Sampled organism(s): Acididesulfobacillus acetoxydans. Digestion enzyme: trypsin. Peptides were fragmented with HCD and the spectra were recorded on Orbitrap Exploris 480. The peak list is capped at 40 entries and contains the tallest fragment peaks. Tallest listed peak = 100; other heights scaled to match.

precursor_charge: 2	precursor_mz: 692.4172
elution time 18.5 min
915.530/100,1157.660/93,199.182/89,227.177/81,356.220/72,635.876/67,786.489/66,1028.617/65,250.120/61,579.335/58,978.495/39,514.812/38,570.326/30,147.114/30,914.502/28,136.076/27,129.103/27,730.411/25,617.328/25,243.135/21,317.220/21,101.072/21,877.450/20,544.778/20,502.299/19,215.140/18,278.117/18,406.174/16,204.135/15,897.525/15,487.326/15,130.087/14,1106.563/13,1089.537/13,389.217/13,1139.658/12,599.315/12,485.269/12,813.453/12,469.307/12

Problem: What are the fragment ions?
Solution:
147.114,y1
317.220,y3
487.326,y5
786.489,y8
915.530,y9
1028.617,y10
514.812,y10 2+
1157.660,y11
579.335,y11 2+
635.876,y12 2+
227.177,b2
356.220,b3
469.307,b4
129.103,y1-H2O
130.087,y1-NH3
897.525,y9-H2O
1139.658,y11-H2O
570.326,y11-H2O 2+
199.182,a2
215.140,internal-LE-CO
243.135,internal-LE

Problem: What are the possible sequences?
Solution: ILEIEGNKAVGIK
Posterior probability: 0.99
Probable second peptide in the scan: NYQTM[+15.9949]LDLNAGK/2 at m/z 692.34, with y2 204.135, b2 278.117, y4 389.217, b3 406.174, y5 502.299, y6 617.328, y7 730.411, y8 877.450, y9 978.495, y10 1106.563